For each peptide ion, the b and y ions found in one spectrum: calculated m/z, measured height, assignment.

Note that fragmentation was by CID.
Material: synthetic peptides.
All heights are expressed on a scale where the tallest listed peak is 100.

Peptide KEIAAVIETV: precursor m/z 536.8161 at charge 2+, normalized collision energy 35
219.134 [35] (y2)
257.155 [2] (b5²⁺)
258.145 [2] (b2)
348.177 [20] (y3)
363.231 [3] (b7²⁺)
371.229 [13] (b3)
427.753 [10] (b8²⁺)
442.266 [17] (b4)
461.261 [70] (y4)
478.277 [95] (b9²⁺)
513.303 [90] (b5)
560.329 [32] (y5)
612.372 [100] (b6)
631.366 [7] (y6)
702.403 [8] (y7)
725.456 [52] (b7)
815.487 [3] (y8)
854.498 [60] (b8)
955.546 [17] (b9)

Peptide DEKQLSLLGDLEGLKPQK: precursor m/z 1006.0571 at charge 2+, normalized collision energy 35
372.224 [39] (y3)
373.172 [5] (b3)
492.772 [2] (b9²⁺)
500.319 [22] (y4)
501.230 [11] (b4)
514.293 [3] (y9²⁺)
542.803 [3] (y10²⁺)
550.285 [2] (b10²⁺)
599.346 [4] (y11²⁺)
613.403 [3] (y5)
614.314 [10] (b5)
655.888 [3] (y12²⁺)
670.425 [30] (y6)
671.348 [7] (b12²⁺)
699.404 [3] (y13²⁺)
701.346 [6] (b6)
756.401 [2] (b14²⁺)
799.467 [14] (y7)
814.430 [13] (b7)
819.975 [19] (y15²⁺)
868.975 [3] (b16²⁺)
884.022 [27] (y16²⁺)
912.551 [62] (y8)
927.515 [28] (b8)
933.004 [12] (b17²⁺)
948.544 [58] (y17²⁺)
984.536 [23] (b9)
1027.578 [17] (y9)
1084.600 [100] (y10)
1099.563 [39] (b10)
1197.684 [55] (y11)
1212.647 [9] (b11)
1310.768 [29] (y12)
1341.690 [22] (b12)
1397.800 [60] (y13)
1398.711 [28] (b13)
1510.884 [29] (y14)
1511.795 [41] (b14)
1638.943 [10] (y15)
1639.890 [66] (b15)

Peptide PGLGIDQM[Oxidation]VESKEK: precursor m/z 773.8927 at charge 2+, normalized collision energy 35
268.166 [7] (b3)
325.187 [14] (b4)
438.271 [29] (b5)
491.282 [57] (y4)
497.747 [14] (y8²⁺)
553.298 [100] (b6)
611.803 [7] (y10²⁺)
620.325 [21] (y5)
636.319 [14] (b12²⁺)
640.314 [29] (y11²⁺)
681.357 [21] (b7)
696.856 [36] (y12²⁺)
700.840 [57] (b13²⁺)
719.393 [36] (y6)
725.366 [36] (y13²⁺)
866.429 [14] (y7)
927.460 [21] (b9)
994.487 [71] (y8)
1056.503 [43] (b10)
1109.514 [50] (y9)
1143.535 [7] (b11)
1222.598 [14] (y10)
1271.630 [29] (b12)
1279.620 [14] (y11)
1400.673 [7] (b13)

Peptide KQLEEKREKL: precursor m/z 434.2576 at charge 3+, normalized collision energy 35
130.602 [2] (y2²⁺)
337.221 [83] (y5²⁺)
389.239 [4] (y3)
401.743 [40] (y6²⁺)
466.264 [2] (y7²⁺)
499.287 [13] (b4)
521.288 [9] (b8²⁺)
522.806 [36] (y8²⁺)
545.341 [2] (y4)
585.336 [32] (b9²⁺)
586.835 [100] (y9²⁺)
628.330 [15] (b5)

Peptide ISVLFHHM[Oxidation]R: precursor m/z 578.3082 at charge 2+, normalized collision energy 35
175.119 [10] (y1)
201.123 [5] (b2)
298.640 [6] (y4²⁺)
300.192 [18] (b3)
322.154 [13] (y2)
349.205 [4] (b6²⁺)
372.174 [10] (y5²⁺)
413.276 [17] (b4)
417.735 [2] (b7²⁺)
428.716 [49] (y6²⁺)
459.213 [44] (y3)
478.250 [49] (y7²⁺)
491.252 [4] (b8²⁺)
521.766 [37] (y8²⁺)
560.344 [100] (b5)
596.272 [54] (y4)
697.403 [31] (b6)
743.341 [72] (y5)
834.462 [20] (b7)
856.425 [25] (y6)
955.493 [7] (y7)
981.497 [13] (b8)
1042.525 [3] (y8)

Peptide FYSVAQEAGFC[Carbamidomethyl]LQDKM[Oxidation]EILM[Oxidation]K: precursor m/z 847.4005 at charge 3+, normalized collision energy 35
311.139 [4] (b2)
398.171 [3] (b3)
462.748 [2] (y7²⁺)
497.239 [2] (b4)
520.316 [1] (y4)
568.277 [3] (b5)
584.291 [1] (y9²⁺)
640.833 [2] (y10²⁺)
696.335 [2] (b6)
720.848 [6] (y11²⁺)
794.383 [7] (y12²⁺)
796.394 [3] (y6)
822.893 [18] (y13²⁺)
825.378 [14] (b7)
858.412 [19] (y14²⁺)
896.415 [2] (b8)
922.933 [26] (y15²⁺)
924.489 [3] (y7)
946.421 [3] (b16²⁺)
953.436 [1] (b9)
986.962 [35] (y16²⁺)
1022.481 [74] (y17²⁺)
1039.516 [2] (y8)
1067.485 [2] (b18²⁺)
1072.015 [22] (y18²⁺)
1100.505 [2] (b10)
1115.531 [100] (y19²⁺)
1197.063 [3] (y20²⁺)
1197.544 [5] (b20²⁺)